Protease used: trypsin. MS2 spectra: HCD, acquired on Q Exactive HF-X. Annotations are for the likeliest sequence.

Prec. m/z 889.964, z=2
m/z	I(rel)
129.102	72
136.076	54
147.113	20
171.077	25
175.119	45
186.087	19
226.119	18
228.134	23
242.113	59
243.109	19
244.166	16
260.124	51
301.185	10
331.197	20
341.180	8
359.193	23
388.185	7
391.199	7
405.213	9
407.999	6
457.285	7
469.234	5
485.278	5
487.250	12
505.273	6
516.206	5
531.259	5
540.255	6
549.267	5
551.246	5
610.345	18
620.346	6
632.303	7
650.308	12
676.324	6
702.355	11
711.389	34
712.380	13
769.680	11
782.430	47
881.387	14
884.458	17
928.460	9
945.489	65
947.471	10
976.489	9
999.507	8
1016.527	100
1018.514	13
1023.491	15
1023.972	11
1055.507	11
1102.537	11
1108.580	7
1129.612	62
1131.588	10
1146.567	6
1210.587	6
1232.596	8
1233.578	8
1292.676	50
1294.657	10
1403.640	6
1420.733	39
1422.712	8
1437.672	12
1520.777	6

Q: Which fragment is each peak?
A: 136.076 = imm. Y, 171.077 = b2-18, 175.119 = y1, 186.087 = internal GQ, 228.134 = internal VQ, 242.113 = b3-18, 260.124 = b3, 331.197 = a4, 341.180 = b4-18, 359.193 = b4, 391.199 = internal VQY, 405.213 = internal QYL, 487.250 = b5, 610.345 = y5, 632.303 = b6-18, 650.308 = b6, 702.355 = y12-17(2+), 711.389 = y6, 782.430 = y7, 928.460 = y8-17, 945.489 = y8, 999.507 = y9-17, 1016.527 = y9, 1129.612 = y10, 1292.676 = y11, 1420.733 = y12

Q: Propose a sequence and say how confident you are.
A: TSAVQYLAYATGQHLR - near certain

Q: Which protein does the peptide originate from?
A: Midasin (Mdn1, A2ANY6), residues 681 to 696.